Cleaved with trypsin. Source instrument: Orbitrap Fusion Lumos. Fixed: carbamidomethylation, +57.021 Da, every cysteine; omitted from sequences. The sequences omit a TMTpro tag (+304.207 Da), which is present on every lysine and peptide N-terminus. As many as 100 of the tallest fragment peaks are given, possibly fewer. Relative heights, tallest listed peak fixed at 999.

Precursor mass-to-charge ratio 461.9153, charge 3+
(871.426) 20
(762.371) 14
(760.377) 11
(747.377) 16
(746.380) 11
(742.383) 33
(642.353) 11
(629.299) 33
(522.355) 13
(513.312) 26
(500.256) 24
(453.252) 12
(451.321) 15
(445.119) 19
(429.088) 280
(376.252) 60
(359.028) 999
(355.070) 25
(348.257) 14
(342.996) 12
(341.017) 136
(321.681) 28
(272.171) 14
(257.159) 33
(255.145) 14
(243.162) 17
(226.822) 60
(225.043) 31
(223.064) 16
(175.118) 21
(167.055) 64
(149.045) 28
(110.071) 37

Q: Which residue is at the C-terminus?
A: That is arginine (R).

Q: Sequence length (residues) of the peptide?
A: Peptide length = 9 residues.

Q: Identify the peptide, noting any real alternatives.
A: AHQ[+0.9840]IENNPR (almost certain)

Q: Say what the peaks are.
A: 175.12 = y1, 272.17 = y2, 500.26 = y4, 629.30 = y5, 742.38 = y6, 871.43 = y7, 376.25 = b1, 513.31 = b2, 257.16 = b2(2+), 642.35 = b3, 321.68 = b3(2+), 255.15 = y2-17, 348.26 = a1, 110.07 = immonium H